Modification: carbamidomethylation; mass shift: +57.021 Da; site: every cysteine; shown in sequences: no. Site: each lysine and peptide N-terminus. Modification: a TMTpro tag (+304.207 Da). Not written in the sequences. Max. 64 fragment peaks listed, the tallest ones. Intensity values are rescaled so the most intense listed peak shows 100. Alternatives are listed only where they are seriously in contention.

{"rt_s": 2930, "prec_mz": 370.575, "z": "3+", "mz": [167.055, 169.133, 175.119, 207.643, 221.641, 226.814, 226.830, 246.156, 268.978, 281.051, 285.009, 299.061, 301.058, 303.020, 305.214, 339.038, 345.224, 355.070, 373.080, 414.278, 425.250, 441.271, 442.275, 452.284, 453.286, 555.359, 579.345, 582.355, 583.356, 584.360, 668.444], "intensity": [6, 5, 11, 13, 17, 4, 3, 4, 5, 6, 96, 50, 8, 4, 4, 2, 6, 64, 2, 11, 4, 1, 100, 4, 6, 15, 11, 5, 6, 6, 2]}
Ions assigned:
y1 175.119
y2 246.156
y3 345.224
b1 442.275
b1²⁺ 221.641
b2 555.359
b3 668.444
y4-NH3 425.250
a1 414.278
whole tag 305.214
Likeliest peptide: HLLPVAR - 99%
Share of listed intensity explained: 36%; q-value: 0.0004; Observed mass: 1108.703 Da; Residues the ladder does not order: none

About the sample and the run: The proteins were cleaved with trypsin. The measurements were made on Orbitrap Fusion Lumos.